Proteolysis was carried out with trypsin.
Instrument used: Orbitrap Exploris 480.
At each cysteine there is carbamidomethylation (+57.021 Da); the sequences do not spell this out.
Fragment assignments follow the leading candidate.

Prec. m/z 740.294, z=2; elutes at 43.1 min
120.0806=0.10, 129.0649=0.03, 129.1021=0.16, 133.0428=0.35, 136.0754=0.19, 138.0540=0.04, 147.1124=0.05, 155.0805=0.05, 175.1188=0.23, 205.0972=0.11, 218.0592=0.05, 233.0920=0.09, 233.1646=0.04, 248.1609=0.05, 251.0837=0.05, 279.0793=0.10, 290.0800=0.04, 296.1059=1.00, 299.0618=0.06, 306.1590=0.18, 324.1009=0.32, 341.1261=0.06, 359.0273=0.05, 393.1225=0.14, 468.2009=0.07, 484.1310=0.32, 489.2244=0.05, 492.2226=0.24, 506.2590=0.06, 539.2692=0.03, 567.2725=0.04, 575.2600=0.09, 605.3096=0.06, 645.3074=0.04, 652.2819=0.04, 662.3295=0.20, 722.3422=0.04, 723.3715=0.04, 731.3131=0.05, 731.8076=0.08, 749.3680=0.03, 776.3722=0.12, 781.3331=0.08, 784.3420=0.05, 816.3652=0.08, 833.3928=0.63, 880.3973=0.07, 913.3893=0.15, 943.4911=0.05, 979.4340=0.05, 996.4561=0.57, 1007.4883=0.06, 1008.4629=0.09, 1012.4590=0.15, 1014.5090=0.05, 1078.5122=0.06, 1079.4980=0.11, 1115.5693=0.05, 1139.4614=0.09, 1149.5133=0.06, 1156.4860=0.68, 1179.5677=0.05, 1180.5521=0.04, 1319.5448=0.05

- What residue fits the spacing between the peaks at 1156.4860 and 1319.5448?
  For a gap of 163.0588, the match is tyrosine (Y), with residue mass 163.0633.

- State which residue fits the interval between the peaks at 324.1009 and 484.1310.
  Between the peaks lies a gap of 160.0301, matching cysteine (C) with carbamidomethylation, for which the residue mass is 160.0306.

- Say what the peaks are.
  - 133.04: a1
- 136.08: imm(Y)
- 175.12: y1
- 296.11: a2
- 306.16: y2
- 324.10: b2
- 484.13: b3
- 492.22: y4
- 605.31: y5
- 645.31: y6-NH3
- 662.33: y6
- 776.37: y7
- 816.37: y8-NH3
- 833.39: y8
- 979.43: y9-NH3
- 996.46: y9
- 1139.46: y10-NH3
- 1156.49: y10
- 1319.54: y11

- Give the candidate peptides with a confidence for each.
  CYCYGNGIGEMR, 99%

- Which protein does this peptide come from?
  Fibronectin (fn1b, A0A8C4NUH6), residues 573 to 584.

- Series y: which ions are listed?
  y1, y2, y4, y5, y6, y7, y8, y9, y10 and y11.

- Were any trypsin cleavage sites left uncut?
  There are none.